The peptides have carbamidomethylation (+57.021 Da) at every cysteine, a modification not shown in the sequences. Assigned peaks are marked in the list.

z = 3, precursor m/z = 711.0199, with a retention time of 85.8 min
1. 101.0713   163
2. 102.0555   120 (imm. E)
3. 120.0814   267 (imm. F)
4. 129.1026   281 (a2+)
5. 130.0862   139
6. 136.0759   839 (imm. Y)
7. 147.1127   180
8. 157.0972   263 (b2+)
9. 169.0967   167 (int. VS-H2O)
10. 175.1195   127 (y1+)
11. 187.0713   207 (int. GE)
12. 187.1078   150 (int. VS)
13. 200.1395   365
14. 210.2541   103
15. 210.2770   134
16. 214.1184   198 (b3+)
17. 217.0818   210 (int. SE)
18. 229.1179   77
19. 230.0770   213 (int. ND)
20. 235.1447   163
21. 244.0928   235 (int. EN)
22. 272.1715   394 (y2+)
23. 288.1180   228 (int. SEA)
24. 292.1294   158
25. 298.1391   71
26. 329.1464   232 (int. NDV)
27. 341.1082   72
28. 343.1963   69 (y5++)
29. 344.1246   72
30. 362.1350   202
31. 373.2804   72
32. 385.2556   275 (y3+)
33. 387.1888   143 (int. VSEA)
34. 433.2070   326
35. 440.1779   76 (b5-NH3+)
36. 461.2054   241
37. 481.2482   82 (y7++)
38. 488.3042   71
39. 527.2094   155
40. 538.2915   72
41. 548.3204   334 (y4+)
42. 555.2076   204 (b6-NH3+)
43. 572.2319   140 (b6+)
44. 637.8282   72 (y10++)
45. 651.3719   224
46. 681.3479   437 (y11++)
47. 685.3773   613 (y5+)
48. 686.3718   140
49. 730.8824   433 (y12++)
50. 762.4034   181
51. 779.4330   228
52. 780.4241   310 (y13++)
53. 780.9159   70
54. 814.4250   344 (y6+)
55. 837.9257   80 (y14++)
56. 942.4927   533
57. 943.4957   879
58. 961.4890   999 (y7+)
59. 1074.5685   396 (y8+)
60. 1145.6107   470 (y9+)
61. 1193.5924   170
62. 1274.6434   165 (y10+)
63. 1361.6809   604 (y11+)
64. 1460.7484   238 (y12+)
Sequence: VGGENDVVSEAIFEHYLPR
Probability: 99%
Modified residues: none
Molecular formula: C95H143N25O31
Calculated monoisotopic mass: 2130.0382 Da
Mass error: -0.1 ppm
Bonds covered: 16 of 18
Order taken from the database: V1-G2, E4-N5

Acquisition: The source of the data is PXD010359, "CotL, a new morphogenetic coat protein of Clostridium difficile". Sample from Clostridioides difficile 630. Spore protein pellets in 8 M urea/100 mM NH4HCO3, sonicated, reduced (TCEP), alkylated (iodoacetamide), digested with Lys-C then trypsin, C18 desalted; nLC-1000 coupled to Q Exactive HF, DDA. Experimental condition: strain: 630; material: spores; extract: total spore proteins, urea 8 M. Cleaved with trypsin. The measurements used Q Exactive HF as the mass spectrometer and HCD for fragmentation.